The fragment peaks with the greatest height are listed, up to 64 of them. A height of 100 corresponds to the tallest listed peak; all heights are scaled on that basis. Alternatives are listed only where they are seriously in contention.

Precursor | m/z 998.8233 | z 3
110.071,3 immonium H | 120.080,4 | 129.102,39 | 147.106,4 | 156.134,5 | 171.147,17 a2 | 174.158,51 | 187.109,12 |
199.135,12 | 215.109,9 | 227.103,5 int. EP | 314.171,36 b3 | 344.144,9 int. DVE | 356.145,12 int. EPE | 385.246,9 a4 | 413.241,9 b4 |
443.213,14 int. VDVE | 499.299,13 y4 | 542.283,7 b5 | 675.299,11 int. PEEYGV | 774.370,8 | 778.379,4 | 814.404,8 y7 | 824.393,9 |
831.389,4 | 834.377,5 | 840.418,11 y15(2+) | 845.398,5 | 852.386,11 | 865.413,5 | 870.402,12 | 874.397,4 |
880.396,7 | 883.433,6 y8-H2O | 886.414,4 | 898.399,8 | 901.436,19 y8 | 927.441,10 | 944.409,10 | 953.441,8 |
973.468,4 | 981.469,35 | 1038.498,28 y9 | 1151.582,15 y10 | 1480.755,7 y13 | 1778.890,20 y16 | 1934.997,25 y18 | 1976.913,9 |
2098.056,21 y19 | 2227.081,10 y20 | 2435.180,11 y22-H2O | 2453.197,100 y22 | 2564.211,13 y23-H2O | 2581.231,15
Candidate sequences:
* VVDVEPEEYGVVAQDTIIHSEGEPINR | confident
Elemental formula: C130H204N34O47
Bond coverage: 14 of 26
Observed mass: 2993.448 Da
Residues the ladder does not order: V1-D3, P6-E7, G10-V11, A13-Q14, D15-I17, E21-E23, P24-R27

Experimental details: Enzyme used for proteolysis: trypsin.